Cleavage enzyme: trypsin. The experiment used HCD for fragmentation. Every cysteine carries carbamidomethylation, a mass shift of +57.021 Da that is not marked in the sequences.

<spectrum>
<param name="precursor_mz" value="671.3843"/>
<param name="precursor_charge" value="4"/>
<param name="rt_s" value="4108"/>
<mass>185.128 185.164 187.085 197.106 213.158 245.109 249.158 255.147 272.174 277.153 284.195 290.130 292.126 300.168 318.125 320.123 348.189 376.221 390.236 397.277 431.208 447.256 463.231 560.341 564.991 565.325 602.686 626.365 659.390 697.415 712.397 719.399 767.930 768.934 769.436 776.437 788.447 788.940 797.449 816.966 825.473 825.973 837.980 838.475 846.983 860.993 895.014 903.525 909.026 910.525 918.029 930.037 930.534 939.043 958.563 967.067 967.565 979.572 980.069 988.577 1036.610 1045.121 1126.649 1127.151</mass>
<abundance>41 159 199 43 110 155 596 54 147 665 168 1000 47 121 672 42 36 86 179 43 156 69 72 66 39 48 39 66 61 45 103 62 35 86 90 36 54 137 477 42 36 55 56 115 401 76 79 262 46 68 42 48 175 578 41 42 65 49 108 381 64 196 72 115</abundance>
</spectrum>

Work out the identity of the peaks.
185.128: internal AL
185.164: internal LV-CO
213.158: internal LV
249.158: internal LY-CO
272.174: internal WL-CO
277.153: internal LY
284.195: internal LVA
290.130: a2+
300.168: internal WL
318.125: b2+
376.221: internal YLV
390.236: internal LYL
397.277: internal LVAL
431.208: b3+
447.256: internal YLVA
463.231: internal WLY
564.991: y13+++
565.325: y13+++ isotope
602.686: y14+++
626.365: y15+++
659.390: y16+++
712.397: y10++
768.934: y11++
769.436: y11++ isotope
788.447: y12-H2O++
788.940: y12-NH3++
797.449: y12++
837.980: y13-H2O++
838.475: y13-NH3++
846.983: y13++
895.014: y14-NH3++
903.525: y14++
930.037: y15-H2O++
930.534: y15-NH3++
939.043: y15++
979.572: y16-H2O++
980.069: y16-NH3++
988.577: y16++
1036.610: y17-NH3++
1045.121: y17++
1126.649: y18++
1127.151: y18++ isotope

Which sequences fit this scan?
MWLYLVALVGLWTLLRFFRER - secure, 99%

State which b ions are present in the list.
b2 and b3.

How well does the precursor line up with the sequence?
The deviation from the calculated m/z of 671.3831 is +1.8 ppm.

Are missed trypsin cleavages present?
After R16 and R19; 2 in total.